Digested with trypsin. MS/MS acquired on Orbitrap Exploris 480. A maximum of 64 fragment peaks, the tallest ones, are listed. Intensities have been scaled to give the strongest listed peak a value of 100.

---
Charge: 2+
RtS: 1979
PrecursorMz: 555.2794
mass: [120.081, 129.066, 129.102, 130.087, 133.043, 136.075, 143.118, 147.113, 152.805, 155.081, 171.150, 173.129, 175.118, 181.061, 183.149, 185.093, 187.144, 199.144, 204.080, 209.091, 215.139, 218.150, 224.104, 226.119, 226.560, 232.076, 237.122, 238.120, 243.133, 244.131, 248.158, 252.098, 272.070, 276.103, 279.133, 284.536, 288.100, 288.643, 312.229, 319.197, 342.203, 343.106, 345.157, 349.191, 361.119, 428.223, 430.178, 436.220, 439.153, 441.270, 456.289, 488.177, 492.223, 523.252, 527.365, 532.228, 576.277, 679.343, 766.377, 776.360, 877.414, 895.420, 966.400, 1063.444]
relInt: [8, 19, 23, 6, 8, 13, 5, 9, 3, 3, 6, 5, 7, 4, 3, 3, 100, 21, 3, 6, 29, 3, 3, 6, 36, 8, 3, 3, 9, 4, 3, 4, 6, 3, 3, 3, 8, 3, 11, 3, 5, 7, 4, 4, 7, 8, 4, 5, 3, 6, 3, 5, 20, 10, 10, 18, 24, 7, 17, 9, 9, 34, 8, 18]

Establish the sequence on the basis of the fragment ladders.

The 2+ precursor ion, m/z 555.2794, has neutral mass 1108.544 Da.

y ladder from the C-terminus, baseline water + proton = 19.018:
y1 147.113: +128.095 = K
y2 218.150: +71.037 = A
y3 349.191: +131.041 = M
y4 436.220: +87.029 = S
y5 523.252: +87.032 = S
y? 679.343: +156.091 = maybe R, or G + V; order not shown
y? 766.377: +87.034 = S
y? 895.420: +129.043 = E
Subtracting the last y ion from MH+: 214.13 = maybe L/I + T; order not shown

These steps get as far as [gap 214.13]ES[gap 156.091]SSMAK, leaving the gaps open.

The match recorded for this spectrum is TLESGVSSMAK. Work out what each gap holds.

Gap 214.13 -> TL (214.132)
Gap 156.091 -> GV (156.090)
Total: 1108.543 Da calculated, 1108.544 Da from the precursor.

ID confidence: 0.99
Assigned peaks:
129.102: y(1)-H2O
130.087: y(1)-NH3
147.113: y(1)
187.144: a(2)
215.139: b(2)
218.150: y(2)
226.119: internal-SGV-H2O
244.131: internal-SGV
349.191: y(3)
436.220: y(4)
523.252: y(5)
679.343: y(7)
766.377: y(8)
877.414: y(9)-H2O
895.420: y(9)